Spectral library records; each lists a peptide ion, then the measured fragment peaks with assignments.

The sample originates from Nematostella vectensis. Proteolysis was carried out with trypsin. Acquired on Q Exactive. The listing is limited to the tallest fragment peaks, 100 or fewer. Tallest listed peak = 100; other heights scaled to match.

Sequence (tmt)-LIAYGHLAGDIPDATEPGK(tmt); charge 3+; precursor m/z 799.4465
110.071 ... 63 = imm(H)
120.081 ... 1
136.075 ... 3 = imm(Y)
140.046 ... 1
155.081 ... 1 = internal PG
159.091 ... 1
167.092 ... 4 = internal GH-CO
175.118 ... 2
176.159 ... 3
185.091 ... 2 = internal PD-CO
185.128 ... 3 = internal IA
188.159 ... 1
195.087 ... 1 = internal GH
209.091 ... 1
213.086 ... 9 = internal PD
223.155 ... 1 = internal HL-CO
230.169 ... 15 = cleaved tag
244.092 ... 2 = internal AGD
251.149 ... 2 = internal HL
270.107 ... 1
284.123 ... 9 = internal PDA
308.171 ... 1 = internal GHL
315.258 ... 2 = a1
343.253 ... 7 = b1
357.176 ... 6 = internal LAGD
367.160 ... 6
373.220 ... 3
376.275 ... 12 = y1
385.171 ... 3 = internal PDAT
428.262 ... 1
433.296 ... 6 = y2
441.756 ... 1
442.261 ... 4
456.337 ... 7 = b2
478.190 ... 1
486.218 ... 1
494.234 ... 3
496.202 ... 3
498.801 ... 1
513.275 ... 1 = y8-H2O++
514.213 ... 3 = internal PDATE
527.374 ... 10 = b3
530.348 ... 91 = y3
542.270 ... 1
551.254 ... 2
620.346 ... 3
632.362 ... 4
641.380 ... 5 = y4-H2O
659.390 ... 9 = y4
662.440 ... 2 = a4
690.436 ... 10 = b4
707.463 ... 1
714.319 ... 1
746.454 ... 2
747.457 ... 46 = b5
760.437 ... 9 = y5
769.420 ... 5
785.353 ... 1
813.462 ... 1 = y6-H2O
831.474 ... 13 = y6
840.528 ... 1
856.522 ... 41 = a6
884.516 ... 92 = b6
886.423 ... 1
898.436 ... 1
946.500 ... 5 = y7
969.606 ... 8 = a7
997.600 ... 33 = b7
1025.544 ... 3 = y8-H2O
1042.550 ... 2
1043.554 ... 41 = y8
1057.684 ... 4
1068.637 ... 19 = b8
1125.658 ... 8 = b9
1156.637 ... 3 = y9
1222.673 ... 5 = b10-H2O
1240.684 ... 100 = b10
1307.764 ... 2
1325.774 ... 7 = a11
1328.683 ... 2 = y11
1353.768 ... 8 = b11
1399.723 ... 2 = y12
1506.753 ... 1
1533.819 ... 4
1565.846 ... 2 = b13
Posterior probability: 99%

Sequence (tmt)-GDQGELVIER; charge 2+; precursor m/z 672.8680
100.103 ... 1
102.055 ... 6 = imm(E)
110.071 ... 4
112.087 ... 9 = imm(R-NH3)
115.086 ... 4
116.070 ... 9
138.054 ... 2
140.047 ... 14
154.061 ... 1
157.108 ... 3 = y1-H2O
158.092 ... 9 = y1-NH3
158.135 ... 2
164.047 ... 2
168.065 ... 3
172.071 ... 2
175.118 ... 100 = y1
175.155 ... 1
176.159 ... 5
185.164 ... 2 = internal LV-CO
186.075 ... 1
188.159 ... 7
195.079 ... 1
213.159 ... 3 = internal LV
215.138 ... 3 = internal EL-CO
221.095 ... 4
226.118 ... 3
230.169 ... 34 = cleaved tag
243.133 ... 8 = internal EL
244.093 ... 2 = internal DQ
248.180 ... 4
251.113 ... 1
259.196 ... 2 = a1
266.078 ... 2
269.123 ... 10
284.088 ... 1
287.134 ... 12 = y2-NH3
287.191 ... 6 = b1
289.094 ... 2
300.154 ... 1 = internal GEL
304.160 ... 8 = y2
304.217 ... 1
307.104 ... 2
330.232 ... 7
341.156 ... 1
342.202 ... 2 = internal ELV
344.676 ... 1
355.194 ... 1
358.673 ... 7
369.209 ... 2
376.275 ... 3
382.207 ... 2
399.223 ... 2 = internal GELV
400.217 ... 10 = y3-NH3
402.217 ... 45 = b2
411.188 ... 2
415.215 ... 5
417.244 ... 7 = y3
425.216 ... 1
442.241 ... 1
494.248 ... 2
499.286 ... 2 = y4-NH3
502.280 ... 3 = a3
510.255 ... 2
516.311 ... 4 = y4
530.276 ... 8 = b3
587.296 ... 11 = b4
609.274 ... 1
629.396 ... 16 = y5
650.869 ... 1
688.343 ... 9 = a5
699.315 ... 1 = b5-NH3
716.338 ... 56 = b5
735.469 ... 4
743.367 ... 1
749.402 ... 1
758.434 ... 1 = y6
770.369 ... 1
800.428 ... 1
801.427 ... 10 = a6
811.410 ... 2 = b6-H2O
815.460 ... 11 = y7
828.429 ... 2
829.422 ... 67 = b6
900.494 ... 7 = a7
925.504 ... 6 = y8-H2O
928.490 ... 53 = b7
943.517 ... 41 = y8
1013.582 ... 1 = a8
1041.579 ... 13 = b8
1058.544 ... 6 = y9
1115.567 ... 12
1142.621 ... 2 = a9
1169.577 ... 9
1170.613 ... 14 = b9
1171.588 ... 1
1186.602 ... 24
1186.740 ... 1
1187.599 ... 91
1215.591 ... 1
1326.715 ... 8
Posterior probability: 99%

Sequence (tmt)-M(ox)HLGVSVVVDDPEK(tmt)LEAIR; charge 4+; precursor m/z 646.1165
102.055 ... 1 = imm(E)
110.071 ... 6 = imm(H)
112.087 ... 1 = imm(R-NH3)
120.080 ... 3
136.075 ... 2
140.046 ... 1
156.076 ... 1
158.135 ... 2
159.112 ... 7 = internal VS-CO
169.096 ... 1 = internal VS-H2O
171.112 ... 1 = internal LG
171.148 ... 7 = internal VV-CO
175.118 ... 14 = y1
176.159 ... 4
187.107 ... 9 = internal VS
188.159 ... 1
199.143 ... 4 = internal VV
230.169 ... 12 = cleaved tag
248.180 ... 1
268.164 ... 2 = internal VSV-H2O
271.175 ... 1 = y2-NH3
286.175 ... 4 = internal VSV
288.202 ... 1 = y2
313.206 ... 2
315.258 ... 1
325.184 ... 2
330.128 ... 1 = internal VDD
339.201 ... 1
343.253 ... 3
359.238 ... 7 = y3
376.274 ... 4
422.270 ... 7
426.230 ... 2
449.264 ... 2
450.265 ... 13 = b2-CH4SO
453.271 ... 1
486.268 ... 13 = a2
488.281 ... 1 = y4
514.262 ... 40 = b2
563.347 ... 5 = b3-CH4SO
575.340 ... 1 = b9-H2O++
592.360 ... 3
599.351 ... 10 = a3
601.366 ... 2 = y5
620.369 ... 18 = b4-CH4SO
627.346 ... 14 = b3
684.367 ... 44 = b4
691.442 ... 8
699.374 ... 1
719.437 ... 2 = b5-CH4SO
753.400 ... 4
755.441 ... 16 = a5
783.435 ... 15 = b5
788.458 ... 14
806.468 ... 10 = b6-CH4SO
826.484 ... 2 = internal PEK(tmt)LE
852.456 ... 41 = b6-H2O
870.467 ... 20 = b6
877.541 ... 2
887.525 ... 5
897.524 ... 2 = internal PEK(tmt)LEA
923.532 ... 2
941.542 ... 4 = a7
948.556 ... 1
951.524 ... 11 = b7-H2O
958.620 ... 7 = y6
969.534 ... 5 = b7
1026.592 ... 3
1027.588 ... 8
1068.604 ... 2 = b8
1132.671 ... 1
1133.681 ... 4
1142.608 ... 1
1166.699 ... 1 = y8-H2O
1184.715 ... 100 = y8
1257.635 ... 1
1282.725 ... 1
1299.742 ... 19 = y9
1356.710 ... 2
1414.755 ... 1
1414.768 ... 15 = y10
1455.782 ... 2
1513.835 ... 21 = y11
1612.903 ... 20 = y12
1641.866 ... 1
1711.973 ... 5 = y13
1778.953 ... 1
1799.003 ... 10 = y14
1955.087 ... 2 = y16
Posterior probability: 98%

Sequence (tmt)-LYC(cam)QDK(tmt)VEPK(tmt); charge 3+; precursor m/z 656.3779
101.100 ... 2
102.055 ... 4 = imm(E)
110.071 ... 7
136.075 ... 4 = imm(Y)
140.047 ... 5
158.135 ... 10
175.118 ... 5
176.159 ... 20
188.159 ... 10
219.146 ... 3
229.165 ... 3
230.169 ... 98 = cleaved tag
248.180 ... 6
309.164 ... 2
313.242 ... 3
315.202 ... 5
315.258 ... 14 = a1
330.269 ... 2
331.217 ... 3
343.253 ... 24 = b1
343.675 ... 4
352.681 ... 3
375.270 ... 3
376.274 ... 31 = y1
387.191 ... 3
393.232 ... 4
396.196 ... 3
421.702 ... 3
427.231 ... 2
430.707 ... 3
457.296 ... 2
459.219 ... 3
473.327 ... 56 = y2
478.321 ... 2 = a2
489.358 ... 11
506.316 ... 8 = b2
507.726 ... 3
516.732 ... 5
525.234 ... 4
530.291 ... 6
571.368 ... 5
576.261 ... 5
576.389 ... 17
581.251 ... 4
584.358 ... 6 = y3-H2O
586.373 ... 4 = internal K(tmt)VE
602.369 ... 11 = y3
617.322 ... 3
621.357 ... 5
623.889 ... 6
628.435 ... 5
638.353 ... 3 = a3
666.345 ... 4 = b3
677.437 ... 20
701.441 ... 6 = y4
704.354 ... 2
790.519 ... 4
791.386 ... 2
794.404 ... 4 = b4
834.536 ... 3
850.419 ... 2
895.995 ... 2
900.568 ... 4
901.563 ... 10
904.998 ... 40
909.429 ... 26 = b5
926.455 ... 2
1016.589 ... 2
1050.465 ... 43
1058.693 ... 47 = y5
1089.642 ... 2
1090.645 ... 5
1108.561 ... 2
1152.545 ... 2
1154.628 ... 4
1179.506 ... 26
1207.626 ... 3
1208.627 ... 6
1247.775 ... 37
1265.633 ... 2
1266.685 ... 12 = b6
1336.670 ... 6
1337.667 ... 11
1337.760 ... 4 = a7
1365.753 ... 9 = b7
1461.805 ... 6 = y8
1466.750 ... 3
1466.802 ... 5 = a8
1494.796 ... 21 = b8
1580.823 ... 3
1609.859 ... 2
1624.871 ... 15 = y9
1634.845 ... 4
1650.867 ... 6
1737.956 ... 9
1779.967 ... 3
1791.974 ... 10
1809.990 ... 100
1839.996 ... 2
1949.098 ... 3
Posterior probability: 99%